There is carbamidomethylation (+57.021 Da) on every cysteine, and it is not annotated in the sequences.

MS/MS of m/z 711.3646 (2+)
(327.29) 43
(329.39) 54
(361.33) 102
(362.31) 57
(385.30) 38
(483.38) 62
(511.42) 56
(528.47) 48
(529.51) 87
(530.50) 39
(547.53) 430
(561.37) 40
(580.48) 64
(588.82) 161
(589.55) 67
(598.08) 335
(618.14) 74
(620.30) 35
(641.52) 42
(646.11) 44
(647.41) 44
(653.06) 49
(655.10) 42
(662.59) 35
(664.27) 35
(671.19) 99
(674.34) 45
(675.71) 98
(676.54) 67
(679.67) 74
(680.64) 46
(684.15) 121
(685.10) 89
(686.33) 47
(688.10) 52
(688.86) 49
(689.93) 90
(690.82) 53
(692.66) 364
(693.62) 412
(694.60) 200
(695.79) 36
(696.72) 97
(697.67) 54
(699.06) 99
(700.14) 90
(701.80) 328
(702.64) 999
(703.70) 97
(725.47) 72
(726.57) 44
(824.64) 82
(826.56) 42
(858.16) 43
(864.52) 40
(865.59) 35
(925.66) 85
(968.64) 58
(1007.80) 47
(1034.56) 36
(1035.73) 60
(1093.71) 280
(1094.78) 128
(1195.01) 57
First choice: LNTPATVM[Oxidation]QQFR (very high)
Chemical formula: C61H100N18O19S
Calculated monoisotopic mass: 1420.7133 Da
Precursor error: +1.0 ppm
Intensity explained: 40%
Bond coverage: 6 of 11
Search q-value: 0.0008
Taxon: Selaginella moellendorffii
Precursor neutral mass: 1420.715 Da
Peaks accounted for:
mz,ion
329.39,b_3
547.53,y_9++
561.37,y_4-NH3
580.48,b_6-H2O
598.08,y_10++
655.10,y_11++
679.67,b_7-H2O
702.64,prec-H2O++
725.47,y_5
726.57,y_5 isotope
824.64,y_6
826.56,b_8-H2O
925.66,y_7
1093.71,y_9
1094.78,y_9 isotope

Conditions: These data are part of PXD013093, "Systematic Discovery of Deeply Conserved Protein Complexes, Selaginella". The sample derives from Selaginella moellendorffii. Experimental condition: run type: fraction series; material: green tissue; extract: native protein extract, size exclusion chromatography; fraction: SEC fraction 30. Proteins were proteolysed with trypsin. MS instrument: Orbitrap Fusion Lumos. Fragment m/z values are accurate only to about 0.5.